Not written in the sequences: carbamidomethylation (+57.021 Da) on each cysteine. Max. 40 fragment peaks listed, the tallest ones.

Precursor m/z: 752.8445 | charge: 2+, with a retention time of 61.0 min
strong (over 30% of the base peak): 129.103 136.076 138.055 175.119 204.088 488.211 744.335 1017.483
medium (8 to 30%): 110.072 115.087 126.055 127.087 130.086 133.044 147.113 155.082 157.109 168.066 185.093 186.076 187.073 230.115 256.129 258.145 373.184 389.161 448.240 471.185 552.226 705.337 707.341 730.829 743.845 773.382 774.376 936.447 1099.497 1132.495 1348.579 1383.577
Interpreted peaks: 175.119 (y1+) | 1017.483 (y8+) | 1132.495 (y9+) | 1348.579 (y11+) | 373.184 (b3+) | 488.211 (b4+) | 773.382 (b7+) | 936.447 (b8+) | 1099.497 (b9+) | 157.109 (y1-H2O+) | 389.161 (y3-NH3+) | 552.226 (y4-NH3+) | 471.185 (b4-NH3+) | 743.845 (prec-H2O++) | 744.335 (prec-NH3++) | 133.044 (imm. C(cam)) | 136.076 (imm. Y)
Best match: RSEDTALYYCAR
Certainty: 85%
Other contenders: RSEDTAIYYCAR (10%)
These differ only by I and L, which have the same mass.
PTMs: only the fixed ones | Calculated monoisotopic mass: 1503.6776 Da | Error: -2.1 ppm | Bond coverage: 7 of 11 | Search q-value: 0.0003 | Residues the ladder does not order: S2-E3, T5-L7, C10-A11

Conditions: Proteins were proteolysed with trypsin. Acquired on Q Exactive HF with HCD.